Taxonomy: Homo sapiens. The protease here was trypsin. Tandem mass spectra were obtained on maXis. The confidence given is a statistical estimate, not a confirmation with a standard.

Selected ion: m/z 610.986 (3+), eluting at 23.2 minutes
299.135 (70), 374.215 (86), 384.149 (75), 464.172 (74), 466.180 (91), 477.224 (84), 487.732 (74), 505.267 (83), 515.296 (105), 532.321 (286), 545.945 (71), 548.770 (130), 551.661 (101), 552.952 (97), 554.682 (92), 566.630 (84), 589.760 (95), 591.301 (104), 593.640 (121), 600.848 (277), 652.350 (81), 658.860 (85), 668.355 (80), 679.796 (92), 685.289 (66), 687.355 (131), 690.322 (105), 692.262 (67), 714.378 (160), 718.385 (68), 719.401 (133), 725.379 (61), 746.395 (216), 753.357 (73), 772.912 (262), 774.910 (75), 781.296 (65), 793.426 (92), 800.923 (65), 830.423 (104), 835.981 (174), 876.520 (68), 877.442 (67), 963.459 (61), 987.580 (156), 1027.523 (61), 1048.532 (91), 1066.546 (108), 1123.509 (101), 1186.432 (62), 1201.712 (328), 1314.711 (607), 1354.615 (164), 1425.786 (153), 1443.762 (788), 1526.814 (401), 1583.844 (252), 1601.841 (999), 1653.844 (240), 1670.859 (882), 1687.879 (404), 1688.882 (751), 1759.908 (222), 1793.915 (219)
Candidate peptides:
#1 AASGTQN[Deamidated]NVLRGEPFIR 60%
#2 AASGTQ[Deamidated]NNVLRGEPFIR 30%
The peaks do not settle the modification site.
Source protein: Complement component C7 (C7, P10643); Position in protein: 362-378; Precursor neutral mass: 1829.936 Da
Labelled peaks for the leading candidate:
299.135 70 unassigned
374.215 86 unassigned
384.149 75 unassigned
464.172 74 unassigned
466.180 91 unassigned
477.224 84 unassigned
487.732 74 unassigned
505.267 83 unassigned
515.296 105 y(4)-NH3
532.321 286 y(4)
545.945 71 unassigned
548.770 130 b(11)-NH3++
551.661 101 unassigned
552.952 97 unassigned
554.682 92 unassigned
566.630 84 unassigned
589.760 95 unassigned
591.301 104 unassigned
593.640 121 unassigned
600.848 277 y(10)++
652.350 81 unassigned
658.860 85 unassigned
668.355 80 unassigned
679.796 92 unassigned
685.289 66 unassigned
687.355 131 unassigned
690.322 105 b(14)-NH3++
692.262 67 unassigned
714.378 160 unassigned
718.385 68 y(6)
719.401 133 unassigned
725.379 61 unassigned
746.395 216 unassigned
753.357 73 unassigned
772.912 262 y(13)++
774.910 75 unassigned
781.296 65 unassigned
793.426 92 unassigned
800.923 65 unassigned
830.423 104 unassigned
835.981 174 unassigned
876.520 68 unassigned
877.442 67 unassigned
963.459 61 unassigned
987.580 156 y(8)
1027.523 61 unassigned
1048.532 91 unassigned
1066.546 108 unassigned
1123.509 101 unassigned
1186.432 62 unassigned
1201.712 328 unassigned
1314.711 607 unassigned
1354.615 164 unassigned
1425.786 153 y(12)-H2O
1443.762 788 y(12)
1526.814 401 y(13)-H2O
1583.844 252 y(14)-H2O
1601.841 999 y(14)
1653.844 240 unassigned
1670.859 882 y(15)-H2O
1687.879 404 unassigned
1688.882 751 y(15)
1759.908 222 y(16)
1793.915 219 unassigned